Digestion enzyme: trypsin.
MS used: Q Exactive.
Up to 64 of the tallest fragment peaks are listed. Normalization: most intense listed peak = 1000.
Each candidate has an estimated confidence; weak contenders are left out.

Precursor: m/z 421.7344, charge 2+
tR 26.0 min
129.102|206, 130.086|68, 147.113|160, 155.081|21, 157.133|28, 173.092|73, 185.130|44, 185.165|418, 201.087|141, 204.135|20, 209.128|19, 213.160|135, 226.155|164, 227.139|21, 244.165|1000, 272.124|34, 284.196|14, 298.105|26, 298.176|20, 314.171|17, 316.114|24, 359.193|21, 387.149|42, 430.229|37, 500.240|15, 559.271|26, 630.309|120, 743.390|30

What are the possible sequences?
VLAEADPK - near certain

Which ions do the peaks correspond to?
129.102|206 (y1-H2O), 130.086|68 (y1-NH3), 147.113|160 (y1), 155.081|21 (n/a), 157.133|28 (LA-CO internal), 173.092|73 (AE-CO internal), 185.130|44 (LA internal), 185.165|418 (a2), 201.087|141 (AE internal), 204.135|20 (n/a), 209.128|19 (n/a), 213.160|135 (b2), 226.155|164 (y2-H2O), 227.139|21 (y2-NH3), 244.165|1000 (y2), 272.124|34 (AEA internal), 284.196|14 (b3), 298.105|26 (EAD-H2O internal), 298.176|20 (n/a), 314.171|17 (LAE internal), 316.114|24 (EAD internal), 359.193|21 (y3), 387.149|42 (AEAD internal), 430.229|37 (y4), 500.240|15 (n/a), 559.271|26 (y5), 630.309|120 (y6), 743.390|30 (y7)

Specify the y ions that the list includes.
y1, y2, y3, y4, y5, y6 and y7.

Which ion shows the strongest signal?
m/z 244.165 represents y2, namely the last 2 residues (PK), charge 1+.

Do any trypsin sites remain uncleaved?
There are none.

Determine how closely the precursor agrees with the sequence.
Compared with the calculated m/z (421.7345), the error amounts to -0.3 ppm.